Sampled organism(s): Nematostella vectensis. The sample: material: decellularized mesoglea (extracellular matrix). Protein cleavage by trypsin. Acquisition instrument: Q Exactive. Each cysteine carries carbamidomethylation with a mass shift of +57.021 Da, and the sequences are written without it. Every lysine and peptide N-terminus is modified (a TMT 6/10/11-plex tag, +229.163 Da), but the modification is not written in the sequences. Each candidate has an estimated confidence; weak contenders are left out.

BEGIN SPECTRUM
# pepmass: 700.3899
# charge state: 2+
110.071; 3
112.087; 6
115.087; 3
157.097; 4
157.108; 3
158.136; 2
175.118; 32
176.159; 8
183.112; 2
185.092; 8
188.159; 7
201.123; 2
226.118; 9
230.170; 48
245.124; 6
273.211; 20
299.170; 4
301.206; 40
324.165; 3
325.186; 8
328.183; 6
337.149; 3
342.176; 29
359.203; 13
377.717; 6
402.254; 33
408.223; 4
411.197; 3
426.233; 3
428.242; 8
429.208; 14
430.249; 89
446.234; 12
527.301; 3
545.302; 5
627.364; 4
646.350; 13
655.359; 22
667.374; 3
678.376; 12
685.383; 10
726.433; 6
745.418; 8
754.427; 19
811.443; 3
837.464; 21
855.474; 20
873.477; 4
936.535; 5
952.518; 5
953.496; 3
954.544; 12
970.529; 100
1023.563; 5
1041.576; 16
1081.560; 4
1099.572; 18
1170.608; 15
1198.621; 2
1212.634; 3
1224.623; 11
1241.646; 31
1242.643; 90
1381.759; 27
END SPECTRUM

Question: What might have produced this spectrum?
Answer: AEPQVTVSPSR - 0.99

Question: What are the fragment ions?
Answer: imm R-NH3 = 112.087; int SP-CO = 157.097; y1-H2O+ = 157.108; y1+ = 175.118; int VT-H2O = 183.112; int SP = 185.092; int VT = 201.123; int PQ = 226.118; cleaved tag = 230.170; y2-NH3+ = 245.124; a1+ = 273.211; b1+ = 301.206; int PQV = 325.186; y3-NH3+ = 342.176; y3+ = 359.203; a2+ = 402.254; int PQVT = 426.233; y4-NH3+ = 429.208; b2+ = 430.249; y4+ = 446.234; b3+ = 527.301; y5+ = 545.302; a4+ = 627.364; y6+ = 646.350; b4+ = 655.359; a5+ = 726.433; y7+ = 745.418; b5+ = 754.427; b6-H2O+ = 837.464; b6+ = 855.474; y8+ = 873.477; b7-H2O+ = 936.535; y9-H2O+ = 952.518; y9-NH3+ = 953.496; b7+ = 954.544; y9+ = 970.529; b8-H2O+ = 1023.563; b8+ = 1041.576; y10-H2O+ = 1081.560; y10+ = 1099.572

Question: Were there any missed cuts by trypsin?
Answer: The peptide contains none.